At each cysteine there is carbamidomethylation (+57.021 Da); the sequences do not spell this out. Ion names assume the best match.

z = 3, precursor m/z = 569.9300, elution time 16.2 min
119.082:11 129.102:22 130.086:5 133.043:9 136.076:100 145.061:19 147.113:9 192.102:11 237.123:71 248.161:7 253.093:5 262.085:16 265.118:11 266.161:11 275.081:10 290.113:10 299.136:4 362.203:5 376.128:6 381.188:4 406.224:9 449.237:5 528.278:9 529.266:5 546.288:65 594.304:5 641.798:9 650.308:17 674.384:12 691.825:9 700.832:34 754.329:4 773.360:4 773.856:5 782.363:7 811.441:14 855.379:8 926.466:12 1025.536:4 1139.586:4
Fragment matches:
mz,ion
147.11,y1 +K
248.16,y2 +T
362.20,y3 +N
449.24,y4 +S
546.29,y5 +P
674.38,y6 +K
811.44,y7 +H
406.22,y7²⁺
926.47,y8 +D
1025.54,y9 +V
1139.59,y10 +N
650.31,y11²⁺ +C
700.83,y12²⁺ +T
782.36,y13²⁺ +Y
145.06,b1 +[+43.0058]-T
129.10,y1-H2O
130.09,y1-NH3
528.28,y5-H2O
529.27,y5-NH3
641.80,y11-NH3²⁺
691.83,y12-H2O²⁺
773.36,y13-H2O²⁺
773.86,y13-NH3²⁺
290.11,b2-H2O
237.12,YT-CO internal
253.09,DH internal
262.09,TC internal
265.12,YT internal
266.16,HK internal
275.08,CN internal
299.14,PSN internal
376.13,TCN internal
381.19,DHK internal
133.04,imm(C(cam))
136.08,imm(Y)
Potential peptides:
#1 [+43.0058]-TYTCNVDHKPSNTK [99%]
Modifications: carbamylation on the N-terminus
Theoretical neutral mass: 1706.7682 Da
Matched intensity: 93%

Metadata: Origin (species): Homo sapiens. Conditions of this sample: material: lung tissue; clinical group: lung squamous cell carcinoma tumor; method: label-free LC-MS/MS, Q Exactive, basic reversed-phase fractionation; fraction: bRPLC fraction 01. The technique used to fragment the peptides was HCD.